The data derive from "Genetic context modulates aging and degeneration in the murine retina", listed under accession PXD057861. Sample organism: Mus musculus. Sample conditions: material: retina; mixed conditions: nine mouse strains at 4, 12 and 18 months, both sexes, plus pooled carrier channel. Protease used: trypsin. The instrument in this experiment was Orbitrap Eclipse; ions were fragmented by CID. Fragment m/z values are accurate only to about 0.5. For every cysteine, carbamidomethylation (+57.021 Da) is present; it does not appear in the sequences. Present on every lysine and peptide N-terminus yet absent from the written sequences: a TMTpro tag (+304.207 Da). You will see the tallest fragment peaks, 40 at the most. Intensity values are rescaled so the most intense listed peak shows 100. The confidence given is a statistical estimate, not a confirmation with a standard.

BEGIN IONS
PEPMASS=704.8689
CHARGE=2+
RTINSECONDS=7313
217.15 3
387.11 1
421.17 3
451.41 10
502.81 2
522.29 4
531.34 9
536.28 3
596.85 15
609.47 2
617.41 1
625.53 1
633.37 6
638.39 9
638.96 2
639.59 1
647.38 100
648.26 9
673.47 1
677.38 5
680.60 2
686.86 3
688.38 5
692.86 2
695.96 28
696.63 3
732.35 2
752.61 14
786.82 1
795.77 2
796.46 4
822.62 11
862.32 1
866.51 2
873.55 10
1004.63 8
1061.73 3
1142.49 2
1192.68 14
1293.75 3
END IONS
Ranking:
1. LQMPVMGMTP (very high, 99%)
PTMs: only the fixed ones
Molecular formula: C55[13C]7H106N12[15N]2O16S3
Explained intensity: 26%
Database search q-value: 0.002
Source protein: Dihydropyrimidinase-related protein 4 (Dpysl4, O35098)
Position in protein: 76-85
Species: Mus musculus
Measured neutral mass: 1407.723 Da
Peptide ends: one end was not made by the enzyme
What each peak is: 217.15 is y2, 536.28 is y5, 677.38 is b3, 695.96 is parent-H2O²⁺, 732.35 is y7, 873.55 is b5, 1004.63 is b6, 1061.73 is b7, 1192.68 is b8, 1293.75 is b9